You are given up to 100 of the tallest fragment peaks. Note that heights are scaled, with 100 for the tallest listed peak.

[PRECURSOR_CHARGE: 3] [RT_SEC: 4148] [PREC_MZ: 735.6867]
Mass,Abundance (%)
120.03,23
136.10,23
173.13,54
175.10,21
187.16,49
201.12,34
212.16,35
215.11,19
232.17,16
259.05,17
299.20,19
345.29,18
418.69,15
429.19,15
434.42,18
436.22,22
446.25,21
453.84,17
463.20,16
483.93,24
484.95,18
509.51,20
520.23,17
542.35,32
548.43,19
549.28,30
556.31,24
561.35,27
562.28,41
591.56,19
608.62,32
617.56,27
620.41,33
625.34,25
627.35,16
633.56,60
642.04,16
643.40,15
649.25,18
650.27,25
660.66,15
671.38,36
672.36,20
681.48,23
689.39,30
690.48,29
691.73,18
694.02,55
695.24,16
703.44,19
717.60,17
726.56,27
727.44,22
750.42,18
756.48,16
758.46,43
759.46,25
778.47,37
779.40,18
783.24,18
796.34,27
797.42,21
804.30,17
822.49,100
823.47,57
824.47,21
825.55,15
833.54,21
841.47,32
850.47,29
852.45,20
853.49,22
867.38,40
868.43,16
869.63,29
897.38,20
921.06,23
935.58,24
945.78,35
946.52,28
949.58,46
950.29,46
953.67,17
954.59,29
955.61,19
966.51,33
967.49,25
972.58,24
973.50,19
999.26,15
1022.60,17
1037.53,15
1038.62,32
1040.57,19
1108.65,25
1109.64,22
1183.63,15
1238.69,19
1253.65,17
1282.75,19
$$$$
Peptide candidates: {"TIGDQQIESPNSLSDALM[+15.9949]NR": "very strong"}
Formula: C89H149N27O36S | Calculated monoisotopic mass: 2204.0379 Da | Share of listed intensity explained: 24% | Bond coverage: 11 of 19 | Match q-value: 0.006 | Protein match: Myosin E (TGME49_239560, A0A125YIV9) | Species: Toxoplasma gondii
Fragment ions: 822.49 (y7) | 823.47 (y7 isotope) | 187.16 (a2) | 950.29 (b18-H2O^2) | 620.41 (y5) | 549.28 (y4) | 954.59 (b9-H2O) | 617.56 (y11^2) | 625.34 (b6-H2O) | 972.58 (b9) | 935.58 (y8) | 436.22 (y3) | 175.10 (y1) | 973.50 (b9 isotope) | 215.11 (b2) | 955.61 (b9-H2O isotope) | 1022.60 (y9) | 756.48 (b7) | 1183.63 (b11) | 643.40 (b6)

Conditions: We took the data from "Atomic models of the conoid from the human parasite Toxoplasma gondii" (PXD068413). The sample originates from Toxoplasma gondii. The proteins were cleaved with trypsin. Source instrument: Orbitrap Eclipse. Fragment masses are of low resolution, good to about 0.5 m/z.